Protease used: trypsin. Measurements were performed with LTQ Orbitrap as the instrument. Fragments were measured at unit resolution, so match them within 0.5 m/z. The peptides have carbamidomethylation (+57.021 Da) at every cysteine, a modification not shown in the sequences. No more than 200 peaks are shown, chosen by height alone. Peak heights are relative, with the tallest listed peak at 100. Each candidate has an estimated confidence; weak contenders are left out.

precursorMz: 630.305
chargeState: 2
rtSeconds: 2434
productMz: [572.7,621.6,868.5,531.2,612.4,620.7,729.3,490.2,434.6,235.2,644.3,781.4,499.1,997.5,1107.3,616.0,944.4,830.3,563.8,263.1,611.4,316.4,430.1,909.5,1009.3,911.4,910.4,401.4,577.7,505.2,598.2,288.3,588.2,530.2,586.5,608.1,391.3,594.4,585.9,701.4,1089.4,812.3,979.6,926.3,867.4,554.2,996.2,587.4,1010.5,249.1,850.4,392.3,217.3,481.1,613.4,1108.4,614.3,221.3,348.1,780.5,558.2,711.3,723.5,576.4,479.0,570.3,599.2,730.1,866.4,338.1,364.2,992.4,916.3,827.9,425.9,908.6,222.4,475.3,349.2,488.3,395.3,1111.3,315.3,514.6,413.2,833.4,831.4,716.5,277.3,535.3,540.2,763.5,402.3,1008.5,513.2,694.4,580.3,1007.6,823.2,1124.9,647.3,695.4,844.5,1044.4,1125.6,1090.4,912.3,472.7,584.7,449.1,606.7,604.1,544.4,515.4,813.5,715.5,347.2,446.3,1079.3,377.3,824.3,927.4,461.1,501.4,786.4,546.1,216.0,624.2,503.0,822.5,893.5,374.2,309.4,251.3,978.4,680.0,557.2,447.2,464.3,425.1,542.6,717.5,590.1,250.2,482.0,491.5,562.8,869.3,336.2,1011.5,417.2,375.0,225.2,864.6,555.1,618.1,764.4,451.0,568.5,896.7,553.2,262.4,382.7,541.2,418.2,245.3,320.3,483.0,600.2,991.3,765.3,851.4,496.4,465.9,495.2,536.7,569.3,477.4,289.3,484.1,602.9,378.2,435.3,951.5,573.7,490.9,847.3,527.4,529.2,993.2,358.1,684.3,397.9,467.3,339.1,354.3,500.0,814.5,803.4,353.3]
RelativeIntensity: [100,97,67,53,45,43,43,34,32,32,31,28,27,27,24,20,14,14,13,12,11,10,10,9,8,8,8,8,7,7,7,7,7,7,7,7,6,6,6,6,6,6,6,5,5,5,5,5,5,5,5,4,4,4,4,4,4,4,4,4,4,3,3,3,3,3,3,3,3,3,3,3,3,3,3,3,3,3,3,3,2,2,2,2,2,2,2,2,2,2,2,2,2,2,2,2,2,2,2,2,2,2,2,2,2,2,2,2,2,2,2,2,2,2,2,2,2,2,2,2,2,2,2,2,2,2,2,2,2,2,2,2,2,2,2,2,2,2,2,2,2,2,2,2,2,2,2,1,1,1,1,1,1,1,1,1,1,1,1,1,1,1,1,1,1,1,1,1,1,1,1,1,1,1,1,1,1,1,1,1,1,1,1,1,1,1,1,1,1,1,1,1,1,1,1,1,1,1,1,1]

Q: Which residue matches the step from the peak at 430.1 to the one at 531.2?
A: Gap of 101.1 observed, consistent with residue mass 101.0 for threonine (T).

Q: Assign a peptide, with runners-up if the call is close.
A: DFESHITNYK[Label:13C(6)]
Confidence: 99%
Other possibilities: none found

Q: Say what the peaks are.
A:
235.2  a2
263.1  b2
430.1  y3
434.6  y7^2+
490.2  y8-18^2+
499.1  y8^2+
513.2  y4-18
531.2  y4
563.8  y9-18^2+
572.7  y9^2+
598.2  b5-18
599.2  b5-18 isotope
621.6  prec-18^2+
644.3  y5
711.3  b6-18
729.3  b6
730.1  b6 isotope
781.4  y6
812.3  b7-18
813.5  b7-18 isotope
830.3  b7
831.4  b7 isotope
850.4  y7-18
851.4  y7-18 isotope
868.5  y7
869.3  y7 isotope
926.3  b8-18
927.4  b8-18 isotope
944.4  b8
997.5  y8
1089.4  b9-18
1107.3  b9
1108.4  b9 isotope

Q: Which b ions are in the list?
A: b2, b6, b7, b8 and b9.

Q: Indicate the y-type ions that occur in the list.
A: y3, y4, y5, y6, y7, y8 and y9.

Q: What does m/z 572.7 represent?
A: The annotation at m/z 572.7 is y9^2+, which stands for the last 9 residues (FESHITNYK), charge 2+.